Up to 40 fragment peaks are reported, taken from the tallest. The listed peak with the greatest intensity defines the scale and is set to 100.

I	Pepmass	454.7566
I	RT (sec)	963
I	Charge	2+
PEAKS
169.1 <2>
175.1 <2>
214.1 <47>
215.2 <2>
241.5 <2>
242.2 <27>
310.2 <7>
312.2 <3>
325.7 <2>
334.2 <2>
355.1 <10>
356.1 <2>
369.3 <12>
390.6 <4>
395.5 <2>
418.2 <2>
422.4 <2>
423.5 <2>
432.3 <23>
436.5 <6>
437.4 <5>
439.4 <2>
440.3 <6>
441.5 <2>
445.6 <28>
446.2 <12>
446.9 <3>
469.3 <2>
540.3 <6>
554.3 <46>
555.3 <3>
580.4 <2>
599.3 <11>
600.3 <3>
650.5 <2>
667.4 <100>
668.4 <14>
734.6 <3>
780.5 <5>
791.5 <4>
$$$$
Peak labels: y(1) +R 175.1, y(2) +H 312.2, y(3) +G 369.3, y(4) +A 440.3, y(5) +N 554.3, y(6) +I 667.4, y(6)++ 334.2, y(7) +L 780.5, b(2) +[Carbamidomethyl]-AL 242.2, b(3) +I 355.1, b(4) +N 469.3, b(5) +A 540.3, b(7) +GH 734.6, y(6)-NH3 650.5, a(2) 214.1, precursor-H2O++ 445.6, b(3) iso1 356.1, y(5) iso1 555.3, y(6) iso1 668.4
Likeliest peptide: [Carbamidomethyl]-ALINAGHR (confidence 0.85)
Modified residues: carbamidomethylation on the N-terminus
Calculated monoisotopic mass: 907.4988 Da
Error: -0.2 ppm
Cleavages seen: 7 of 7
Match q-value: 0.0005
Protein match: Dihydrolipoyl dehydrogenase (pdhD, P21880)
Residues: 57-64
Order taken from the database: none

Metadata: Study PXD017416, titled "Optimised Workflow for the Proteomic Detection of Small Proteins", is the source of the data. Biological source: Bacillus subtilis subsp. subtilis str. 168. Conditions of this sample: strain: 168 trp+; material: cells; extract: trypsin digest; method: LTQ Orbitrap Elite, CID. Digested with trypsin. For these spectra the fragmentation method was CID. The fragment scans are low resolution (about ±0.5 m/z).